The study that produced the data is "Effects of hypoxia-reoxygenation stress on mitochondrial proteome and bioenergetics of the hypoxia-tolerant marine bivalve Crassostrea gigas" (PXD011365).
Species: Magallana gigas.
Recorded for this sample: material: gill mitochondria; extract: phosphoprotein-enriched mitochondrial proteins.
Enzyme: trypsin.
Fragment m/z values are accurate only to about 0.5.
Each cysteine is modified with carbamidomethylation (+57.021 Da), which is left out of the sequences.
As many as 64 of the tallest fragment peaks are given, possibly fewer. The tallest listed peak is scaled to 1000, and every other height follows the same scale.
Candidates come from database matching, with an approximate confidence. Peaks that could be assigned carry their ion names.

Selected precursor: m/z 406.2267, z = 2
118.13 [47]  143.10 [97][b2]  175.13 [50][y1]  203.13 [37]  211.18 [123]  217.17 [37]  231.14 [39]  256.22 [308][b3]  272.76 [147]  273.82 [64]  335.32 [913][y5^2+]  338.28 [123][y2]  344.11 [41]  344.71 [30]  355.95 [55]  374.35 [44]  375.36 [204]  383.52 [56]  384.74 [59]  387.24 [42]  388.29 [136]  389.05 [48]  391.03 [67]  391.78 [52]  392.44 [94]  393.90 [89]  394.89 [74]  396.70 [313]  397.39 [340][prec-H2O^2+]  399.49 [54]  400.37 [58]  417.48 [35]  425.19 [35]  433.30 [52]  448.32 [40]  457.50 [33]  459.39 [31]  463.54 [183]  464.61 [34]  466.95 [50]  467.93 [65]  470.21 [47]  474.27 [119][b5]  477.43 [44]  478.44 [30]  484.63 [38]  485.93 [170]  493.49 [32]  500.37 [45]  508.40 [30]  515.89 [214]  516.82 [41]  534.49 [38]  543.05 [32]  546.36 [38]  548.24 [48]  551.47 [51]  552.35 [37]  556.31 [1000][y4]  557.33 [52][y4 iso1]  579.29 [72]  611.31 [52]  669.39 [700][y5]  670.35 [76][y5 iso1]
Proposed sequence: AALFAYR
Certainty: strong
Modifications: none | Molecular formula: C39H58N10O9 | Precursor mass error: +0.0 ppm | Explained intensity: 51% | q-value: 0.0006 | From protein: Uncharacterized protein (CGI_10004799, K1PQA1) | Taxon: Magallana gigas